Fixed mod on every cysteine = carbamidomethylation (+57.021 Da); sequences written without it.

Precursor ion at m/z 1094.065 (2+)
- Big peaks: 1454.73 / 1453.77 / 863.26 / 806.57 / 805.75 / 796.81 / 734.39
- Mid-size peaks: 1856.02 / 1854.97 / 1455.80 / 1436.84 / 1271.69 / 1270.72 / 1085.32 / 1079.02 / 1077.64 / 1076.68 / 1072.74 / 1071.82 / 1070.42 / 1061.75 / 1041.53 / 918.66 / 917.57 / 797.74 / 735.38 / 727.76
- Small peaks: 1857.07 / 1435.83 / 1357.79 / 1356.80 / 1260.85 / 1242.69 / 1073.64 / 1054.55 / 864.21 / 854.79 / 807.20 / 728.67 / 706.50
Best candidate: AVYEDRPPGSVVPTSVAEASR
Probability: 90%
Elemental formula: C94H151N27O33; Bond coverage: 7 of 20; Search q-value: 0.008; Protein match: WD repeat-containing protein 13 (Wdr13, Q91V09); Protein's organism: Mus musculus; Measured neutral mass: 2186.115 Da; Order taken from the database: A1-E4, P8-S10, P13-E18, A19-R21
Marked peaks: a(6)+ 706.50, y(15)++ 727.76, b(6)+ 734.39, b(6)+ M+1 735.38, y(16)++ 805.75, y(17)++ 863.26, y(9)+ 917.57, y(9)+ M+1 918.66, b(10)-H2O+ 1054.55, b(10)+ 1072.74, b(10)+ M+1 1073.64, parent-H2O++ 1085.32, b(12)+ 1270.72, b(12)+ M+1 1271.69, y(14)+ 1356.80, y(14)+ M+1 1357.79, y(15)-H2O+ 1435.83, y(15)-NH3+ 1436.84, y(15)+ 1453.77, y(15)+ M+1 1454.73, b(18)+ 1854.97, b(18)+ M+1 1856.02

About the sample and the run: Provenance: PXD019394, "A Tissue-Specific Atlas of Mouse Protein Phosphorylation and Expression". In terms of species, the sample is from Mus musculus. Experimental condition: run type: fraction series; material: brain; extract: whole proteome, in-gel tryptic digest; fraction: 8. Proteolysis was carried out with trypsin. Measured on LTQ Orbitrap (CID). The fragment scans are low resolution (about ±0.5 m/z).